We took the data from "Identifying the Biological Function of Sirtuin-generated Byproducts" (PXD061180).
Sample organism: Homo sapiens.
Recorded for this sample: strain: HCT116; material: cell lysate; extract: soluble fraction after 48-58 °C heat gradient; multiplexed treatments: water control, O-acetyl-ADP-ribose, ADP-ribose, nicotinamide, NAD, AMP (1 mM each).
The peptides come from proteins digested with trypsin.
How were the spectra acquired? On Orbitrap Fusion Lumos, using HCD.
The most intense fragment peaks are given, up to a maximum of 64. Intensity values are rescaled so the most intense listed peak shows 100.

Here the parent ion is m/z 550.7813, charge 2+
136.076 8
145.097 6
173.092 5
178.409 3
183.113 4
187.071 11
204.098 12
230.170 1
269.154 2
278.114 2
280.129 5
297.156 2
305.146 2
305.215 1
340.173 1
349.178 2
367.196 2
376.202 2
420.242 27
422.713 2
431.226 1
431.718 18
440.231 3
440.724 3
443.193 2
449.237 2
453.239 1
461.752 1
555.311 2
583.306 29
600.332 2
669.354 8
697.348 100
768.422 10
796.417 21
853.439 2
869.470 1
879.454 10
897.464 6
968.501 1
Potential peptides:
#1 (tmtpro)-DYNVTAN, probability 0.99
Mods: a TMTpro tag on the N-terminus | Error: +0.9 ppm | Protein match: L-lactate dehydrogenase A chain (LDHA, P00338) | Residues: 82-88 | Termini: one end was not made by the enzyme | Order not fixed by the main ion series: none
Matched peaks: 136.076 (imm. Y) | 145.097 (int(TA-CO)) | 173.092 (int(TA)) | 187.071 (y2-NH3) | 204.098 (y2) | 278.114 (int(YN)) | 305.146 (y3) | 305.215 (tag ion) | 420.242 (b1) | 555.311 (a2) | 583.306 (b2) | 669.354 (a3) | 697.348 (b3) | 768.422 (a4) | 796.417 (b4) | 869.470 (a5) | 879.454 (b5-H2O) | 897.464 (b5) | 968.501 (b6)